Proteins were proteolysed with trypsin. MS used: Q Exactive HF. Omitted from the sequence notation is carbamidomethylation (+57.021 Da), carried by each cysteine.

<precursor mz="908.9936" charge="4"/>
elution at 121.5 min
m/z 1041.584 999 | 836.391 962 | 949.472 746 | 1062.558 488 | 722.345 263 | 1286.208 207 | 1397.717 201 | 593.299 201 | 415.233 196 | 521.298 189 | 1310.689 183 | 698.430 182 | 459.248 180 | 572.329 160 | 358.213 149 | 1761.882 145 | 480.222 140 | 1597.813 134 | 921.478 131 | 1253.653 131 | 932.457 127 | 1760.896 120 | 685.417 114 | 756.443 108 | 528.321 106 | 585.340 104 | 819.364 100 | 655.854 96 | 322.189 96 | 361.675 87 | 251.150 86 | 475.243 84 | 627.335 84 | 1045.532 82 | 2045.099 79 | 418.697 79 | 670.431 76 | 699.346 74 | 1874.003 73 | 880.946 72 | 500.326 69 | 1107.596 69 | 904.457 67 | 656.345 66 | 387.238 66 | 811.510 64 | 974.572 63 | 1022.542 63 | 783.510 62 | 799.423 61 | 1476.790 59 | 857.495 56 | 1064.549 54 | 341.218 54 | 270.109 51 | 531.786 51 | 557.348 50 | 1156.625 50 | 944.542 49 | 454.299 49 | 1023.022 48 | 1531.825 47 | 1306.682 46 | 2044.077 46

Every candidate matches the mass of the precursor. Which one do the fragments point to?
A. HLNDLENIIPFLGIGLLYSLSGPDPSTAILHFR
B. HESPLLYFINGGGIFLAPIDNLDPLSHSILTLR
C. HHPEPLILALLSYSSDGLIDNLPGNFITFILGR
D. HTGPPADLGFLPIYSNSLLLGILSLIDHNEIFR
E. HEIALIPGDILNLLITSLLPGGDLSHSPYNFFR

Answer: A
Series b and y, matched ions: 37 for A, 1 for B, 0 for C, 2 for D and 1 for E.

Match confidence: confident, 99%
Assigned peaks:
322.189,y2
459.248,y3
572.329,y4
685.417,y5
756.443,y6
857.495,y7
944.542,y8
1041.584,y9
521.298,y9 2+
1156.625,y10
1253.653,y11
627.335,y11 2+
1310.689,y12
655.854,y12 2+
1397.717,y13
1597.813,y15
799.423,y15 2+
1760.896,y16
880.946,y16 2+
1874.003,y17
2044.077,y19
1022.542,y19 2+
1107.596,y21 2+
1286.208,y24 2+
251.150,b2
480.222,b4
593.299,b5
722.345,b6
361.675,b6 2+
836.391,b7
418.697,b7 2+
949.472,b8
475.243,b8 2+
1062.558,b9
531.786,b9 2+
1306.682,b11
1476.790,b13
819.364,b7-NH3
932.457,b8-NH3
1045.532,b9-NH3
921.478,a8
270.109,int GPD
341.218,int NII
358.213,int IPF
415.233,int PFLG
528.321,int PFLGI
585.340,int PFLGIG